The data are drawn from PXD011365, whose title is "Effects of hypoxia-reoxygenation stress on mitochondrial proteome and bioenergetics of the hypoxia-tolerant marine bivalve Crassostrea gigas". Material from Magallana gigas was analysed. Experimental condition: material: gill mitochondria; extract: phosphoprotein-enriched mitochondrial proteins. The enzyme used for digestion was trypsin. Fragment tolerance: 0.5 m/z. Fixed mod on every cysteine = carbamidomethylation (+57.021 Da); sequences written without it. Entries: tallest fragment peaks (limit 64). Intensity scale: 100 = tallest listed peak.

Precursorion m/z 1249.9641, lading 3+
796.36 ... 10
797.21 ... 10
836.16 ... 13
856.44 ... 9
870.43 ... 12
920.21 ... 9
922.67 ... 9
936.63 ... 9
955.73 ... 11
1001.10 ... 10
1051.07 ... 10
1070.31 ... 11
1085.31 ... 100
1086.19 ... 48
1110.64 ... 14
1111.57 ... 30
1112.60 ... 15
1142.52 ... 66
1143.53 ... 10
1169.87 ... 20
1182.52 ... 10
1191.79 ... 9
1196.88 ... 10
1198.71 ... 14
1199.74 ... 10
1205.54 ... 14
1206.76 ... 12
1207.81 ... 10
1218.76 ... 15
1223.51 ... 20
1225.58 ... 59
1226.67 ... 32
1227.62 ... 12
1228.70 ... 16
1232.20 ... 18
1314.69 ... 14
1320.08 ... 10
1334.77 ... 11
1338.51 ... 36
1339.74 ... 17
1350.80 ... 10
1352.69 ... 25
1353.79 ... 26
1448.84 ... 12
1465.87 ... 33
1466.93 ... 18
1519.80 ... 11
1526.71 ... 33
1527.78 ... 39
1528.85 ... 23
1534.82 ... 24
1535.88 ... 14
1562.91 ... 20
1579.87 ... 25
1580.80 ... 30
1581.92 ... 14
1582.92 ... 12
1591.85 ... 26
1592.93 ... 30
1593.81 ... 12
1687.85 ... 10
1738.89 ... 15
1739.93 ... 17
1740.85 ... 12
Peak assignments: {"y11": 1111.57, "y12": 1225.58, "y13": 1338.51, "y15": 1534.82, "y16": 1591.85, "y17": 1738.89, "y19^2": 1001.10, "y21^2": 1085.31, "y22^2": 1142.52, "y23^2": 1198.71, "b12": 1352.69, "b13": 1465.87, "b14": 1579.87, "b12-H2O": 1334.77, "y11 isotope": 1112.60, "y12 isotope": 1226.67, "b12 isotope": 1353.79, "b13 isotope": 1466.93, "y15 isotope": 1535.88, "b14 isotope": 1580.80, "y16 isotope": 1592.93, "y17 isotope": 1739.93}
Possible identities:
1) ELPDEDKIELAVINPAYVM[Oxidation]GPVINGSMSTSSEVVK - 0.90
Elemental formula: C163H267N39O57S2
Monoisotopic mass: 3746.8634 Da
Precursor error: +1.9 ppm
Share of listed intensity explained: 52%
Bond coverage: 10 of 34
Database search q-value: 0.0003
Precursor neutral mass: 3746.870 Da